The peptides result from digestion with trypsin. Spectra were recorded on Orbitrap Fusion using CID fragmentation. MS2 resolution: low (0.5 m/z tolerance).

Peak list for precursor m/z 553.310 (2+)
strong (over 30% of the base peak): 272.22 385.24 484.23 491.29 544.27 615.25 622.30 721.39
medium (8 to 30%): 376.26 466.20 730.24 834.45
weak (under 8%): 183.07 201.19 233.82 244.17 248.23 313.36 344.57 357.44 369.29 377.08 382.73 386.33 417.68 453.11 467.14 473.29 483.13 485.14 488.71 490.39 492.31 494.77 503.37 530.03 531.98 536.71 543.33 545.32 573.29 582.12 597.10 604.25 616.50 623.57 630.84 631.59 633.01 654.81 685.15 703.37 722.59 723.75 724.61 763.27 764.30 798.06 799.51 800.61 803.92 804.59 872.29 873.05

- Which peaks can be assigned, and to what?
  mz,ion
376.26,y1
491.29,y2
615.25,b6
730.24,b7
703.37,y5-NH3
377.08,y1 isotope
492.31,y2 isotope

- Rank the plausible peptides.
  [+42.0106]-MVLSAADK[+229.1629]
Confidence: 98%

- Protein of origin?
  Hemoglobin subunit alpha (HBA, P01966, Bos taurus), residues 1 to 8.

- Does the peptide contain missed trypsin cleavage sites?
  None were missed.

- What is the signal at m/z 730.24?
  The signal at m/z 730.24 is annotated b7: the first 7 residues (MVLSAAD), charge 1+.

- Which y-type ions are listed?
  y1 and y2.